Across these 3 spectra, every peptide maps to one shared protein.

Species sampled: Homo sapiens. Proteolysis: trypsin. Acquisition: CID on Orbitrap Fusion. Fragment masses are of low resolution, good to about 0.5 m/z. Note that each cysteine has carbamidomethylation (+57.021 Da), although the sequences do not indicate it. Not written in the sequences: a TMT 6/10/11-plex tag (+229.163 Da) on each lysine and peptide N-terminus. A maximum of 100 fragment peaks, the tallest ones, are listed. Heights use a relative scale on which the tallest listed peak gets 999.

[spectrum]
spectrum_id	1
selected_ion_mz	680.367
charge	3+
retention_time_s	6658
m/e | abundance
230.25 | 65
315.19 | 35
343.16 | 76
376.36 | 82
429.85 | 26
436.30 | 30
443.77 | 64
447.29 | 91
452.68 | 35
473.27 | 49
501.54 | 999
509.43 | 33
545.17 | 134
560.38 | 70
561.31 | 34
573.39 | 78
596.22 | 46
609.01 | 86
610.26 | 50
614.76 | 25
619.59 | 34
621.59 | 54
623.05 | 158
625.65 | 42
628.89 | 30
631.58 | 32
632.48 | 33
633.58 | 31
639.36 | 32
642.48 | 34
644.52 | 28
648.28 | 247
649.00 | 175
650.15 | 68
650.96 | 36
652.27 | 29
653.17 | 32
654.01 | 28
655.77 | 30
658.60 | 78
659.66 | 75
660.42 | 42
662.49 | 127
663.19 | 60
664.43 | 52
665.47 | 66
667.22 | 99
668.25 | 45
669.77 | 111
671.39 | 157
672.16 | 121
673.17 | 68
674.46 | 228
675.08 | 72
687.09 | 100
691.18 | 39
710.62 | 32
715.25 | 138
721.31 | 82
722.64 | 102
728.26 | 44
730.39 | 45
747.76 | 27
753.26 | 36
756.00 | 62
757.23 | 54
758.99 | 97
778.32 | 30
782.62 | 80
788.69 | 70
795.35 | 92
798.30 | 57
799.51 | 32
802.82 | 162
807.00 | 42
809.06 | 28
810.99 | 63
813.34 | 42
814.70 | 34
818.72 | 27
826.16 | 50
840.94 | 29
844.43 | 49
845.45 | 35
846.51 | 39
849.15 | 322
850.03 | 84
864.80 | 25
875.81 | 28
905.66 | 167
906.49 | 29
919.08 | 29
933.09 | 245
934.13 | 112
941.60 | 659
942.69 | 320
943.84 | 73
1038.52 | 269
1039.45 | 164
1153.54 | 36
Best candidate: LWKDSGVQACFNR (0.99)
Annotated peaks:
| m/z | ion |
|---|---|
| 343.16 | b1 |
| 436.30 | y3 |
| 501.54 | b4(2+) or a2 |
| 545.17 | b5(2+) |
| 596.22 | y4 |
| 623.05 | b7(2+) |
| 667.22 | y5 |
| 668.25 | y5 iso1 |
| 674.46 | p-18(3+) |
| 687.09 | b8(2+) |
| 722.64 | b9(2+) |
| 795.35 | y6 |
| 802.82 | b10(2+) |
| 849.15 | y12(2+) |
| 933.09 | b12(2+) |
| 1038.52 | y9 |
| 1039.45 | y9 iso1 |
| 1153.54 | y10 |

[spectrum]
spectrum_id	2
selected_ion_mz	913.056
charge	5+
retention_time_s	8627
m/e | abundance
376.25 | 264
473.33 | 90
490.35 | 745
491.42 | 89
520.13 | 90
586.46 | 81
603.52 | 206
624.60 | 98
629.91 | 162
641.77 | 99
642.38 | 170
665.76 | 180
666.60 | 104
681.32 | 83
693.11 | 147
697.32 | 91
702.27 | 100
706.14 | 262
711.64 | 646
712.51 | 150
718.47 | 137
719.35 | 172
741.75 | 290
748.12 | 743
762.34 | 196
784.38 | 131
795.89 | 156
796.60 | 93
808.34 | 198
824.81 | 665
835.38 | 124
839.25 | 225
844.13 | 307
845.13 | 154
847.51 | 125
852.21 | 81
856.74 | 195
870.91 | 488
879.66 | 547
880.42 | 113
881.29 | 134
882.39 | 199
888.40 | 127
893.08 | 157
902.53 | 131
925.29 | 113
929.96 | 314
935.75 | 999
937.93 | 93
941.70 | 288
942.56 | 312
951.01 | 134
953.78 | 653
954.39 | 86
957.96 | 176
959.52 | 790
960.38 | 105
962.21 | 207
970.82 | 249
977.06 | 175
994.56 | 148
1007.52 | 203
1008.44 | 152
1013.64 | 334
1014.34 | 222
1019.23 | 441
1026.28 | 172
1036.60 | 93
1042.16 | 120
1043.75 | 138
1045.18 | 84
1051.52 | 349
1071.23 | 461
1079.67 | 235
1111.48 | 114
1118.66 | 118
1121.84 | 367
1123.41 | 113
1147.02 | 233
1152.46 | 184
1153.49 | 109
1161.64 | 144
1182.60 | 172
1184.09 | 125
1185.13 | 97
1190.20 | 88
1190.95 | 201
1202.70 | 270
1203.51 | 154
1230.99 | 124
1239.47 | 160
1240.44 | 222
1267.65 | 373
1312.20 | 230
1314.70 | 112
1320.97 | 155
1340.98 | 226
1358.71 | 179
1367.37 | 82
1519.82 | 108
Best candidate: KSPLTICYPEYAGSNTYEEAAAYIQCQFEDLNK (0.99)
Annotated peaks:
| m/z | ion |
|---|---|
| 376.25 | y1 |
| 473.33 | y2-17 |
| 490.35 | y2 |
| 491.42 | y2 iso1 |
| 603.52 | y3 |
| 629.91 | b7(2+) |
| 711.64 | b8(2+) |
| 718.47 | y4 |
| 824.81 | b10(2+) |
| 844.13 | y11(2+) |
| 847.51 | y5 |
| 879.66 | y12(2+) |
| 994.56 | y6 |
| 1013.64 | b14(2+) |
| 1079.67 | y16(2+) |
| 1202.70 | b17(2+) or y18-18(2+) |
| 1312.20 | y20(2+) |
| 1367.37 | b20(2+) or y22-18(2+) |
| 1519.82 | b23(2+) |

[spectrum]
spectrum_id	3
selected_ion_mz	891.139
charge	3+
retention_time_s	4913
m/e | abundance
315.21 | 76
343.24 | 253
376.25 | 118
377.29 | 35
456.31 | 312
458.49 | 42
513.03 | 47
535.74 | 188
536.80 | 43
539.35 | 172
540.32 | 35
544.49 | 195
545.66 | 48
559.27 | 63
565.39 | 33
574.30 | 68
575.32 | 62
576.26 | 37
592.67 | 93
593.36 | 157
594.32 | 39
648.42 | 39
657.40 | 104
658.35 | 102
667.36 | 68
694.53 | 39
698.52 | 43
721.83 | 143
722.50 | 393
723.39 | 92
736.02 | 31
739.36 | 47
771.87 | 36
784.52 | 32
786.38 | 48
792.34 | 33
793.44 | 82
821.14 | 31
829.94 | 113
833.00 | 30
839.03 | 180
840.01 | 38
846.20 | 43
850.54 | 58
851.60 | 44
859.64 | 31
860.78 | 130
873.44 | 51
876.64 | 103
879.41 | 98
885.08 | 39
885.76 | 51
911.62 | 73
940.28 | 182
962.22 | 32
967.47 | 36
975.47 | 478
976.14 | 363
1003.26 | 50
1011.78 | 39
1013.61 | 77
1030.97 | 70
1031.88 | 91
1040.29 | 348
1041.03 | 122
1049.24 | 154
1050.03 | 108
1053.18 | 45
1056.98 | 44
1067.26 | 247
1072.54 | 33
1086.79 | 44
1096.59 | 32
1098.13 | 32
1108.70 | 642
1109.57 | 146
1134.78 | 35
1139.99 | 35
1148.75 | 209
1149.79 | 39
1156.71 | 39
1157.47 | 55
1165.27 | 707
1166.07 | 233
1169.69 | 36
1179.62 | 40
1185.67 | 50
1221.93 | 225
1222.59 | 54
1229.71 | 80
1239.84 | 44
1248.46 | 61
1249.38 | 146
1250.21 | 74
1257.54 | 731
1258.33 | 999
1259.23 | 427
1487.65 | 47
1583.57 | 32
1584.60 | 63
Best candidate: IIHEAGYSEEECKQYK (0.99)
Annotated peaks:
| m/z | ion |
|---|---|
| 315.21 | a1 |
| 343.24 | b1 |
| 376.25 | y1 |
| 377.29 | y1 iso1 |
| 456.31 | b2 |
| 539.35 | y2 |
| 540.32 | y2 iso1 |
| 565.39 | a3 |
| 593.36 | b3 |
| 594.32 | b3 iso1 |
| 657.40 | y6(2+) |
| 667.36 | y3 |
| 721.83 | y7(2+) |
| 722.50 | b4 |
| 723.39 | b4 iso1 |
| 786.38 | y8(2+) |
| 793.44 | b5 |
| 829.94 | y9(2+) |
| 850.54 | b6 |
| 911.62 | y10(2+) |
| 940.28 | y11(2+) |
| 975.47 | y12(2+) |
| 1013.61 | b7 |
| 1040.29 | y13(2+) |
| 1067.26 | b14(2+) |
| 1108.70 | y14(2+) |
| 1148.75 | b15(2+) |
| 1165.27 | y15(2+) |
| 1229.71 | b9 |
| 1487.65 | b11 |

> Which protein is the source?
Guanine nucleotide-binding protein G(i) subunit alpha-1 (GNAI1, P63096).

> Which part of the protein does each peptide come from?
IIHEAGYSEEECKQYK (55-70), LWKDSGVQACFNR (130-142), KSPLTICYPEYAGSNTYEEAAAYIQCQFEDLNK (280-312).

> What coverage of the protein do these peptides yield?
Coverage by residue: 62 of 354 (18%).